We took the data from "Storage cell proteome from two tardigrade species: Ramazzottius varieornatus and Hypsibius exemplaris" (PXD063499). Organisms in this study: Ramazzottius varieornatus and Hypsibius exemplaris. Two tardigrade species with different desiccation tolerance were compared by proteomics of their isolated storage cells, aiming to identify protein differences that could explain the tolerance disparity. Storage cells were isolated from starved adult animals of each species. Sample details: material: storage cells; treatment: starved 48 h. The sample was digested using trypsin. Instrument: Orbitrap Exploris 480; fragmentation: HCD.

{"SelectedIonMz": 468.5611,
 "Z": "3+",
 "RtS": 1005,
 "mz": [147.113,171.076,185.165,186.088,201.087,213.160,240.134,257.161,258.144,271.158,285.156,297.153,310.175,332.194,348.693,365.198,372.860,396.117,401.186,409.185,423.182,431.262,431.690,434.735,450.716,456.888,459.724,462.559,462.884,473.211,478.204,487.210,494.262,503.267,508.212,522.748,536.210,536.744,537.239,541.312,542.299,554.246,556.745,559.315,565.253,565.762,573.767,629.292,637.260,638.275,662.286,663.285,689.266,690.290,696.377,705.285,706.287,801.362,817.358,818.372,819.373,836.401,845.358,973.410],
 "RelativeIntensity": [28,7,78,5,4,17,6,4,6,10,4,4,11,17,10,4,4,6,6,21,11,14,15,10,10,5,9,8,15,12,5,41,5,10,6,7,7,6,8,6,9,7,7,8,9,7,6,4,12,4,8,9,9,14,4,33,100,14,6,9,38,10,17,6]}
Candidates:
- [Gln->pyro-Glu]-QSAEHTAHQVGQK | high
Modified residues: cyclisation to pyroglutamate on the N-terminus | Theoretical neutral mass: 1402.6589 Da | Mass error: +1.8 ppm | Backbone bonds with an ion: 9 of 12 | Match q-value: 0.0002 | Protein: LEA5 (RvY_18026-1, A0A1D1W653) | Protein positions: 132-144 | Precursor neutral mass: 1402.661 Da | Order taken from the database: Q1-E4
Fragment assignments:
y1+	147.11
a2+	171.08
y2-H2O+	257.16
y2-NH3+	258.14
QVG internal	285.16
y3+	332.19
y6++	348.69
b8++	423.18
y4+	431.26
y8++	434.74
p-H2O+++	462.56
p-NH3+++	462.88
b9-H2O++	478.20
b9++	487.21
y9-H2O++	494.26
y9++	503.27
a5+	508.21
b5+	536.21
b10++	536.74
y5-NH3+	542.30
b11-NH3++	556.75
y5+	559.32
b11++	565.25
b12++	629.29
b6+	637.26
b7-H2O+	690.29
y6+	696.38
a8+	817.36
b8+	845.36
b9+	973.41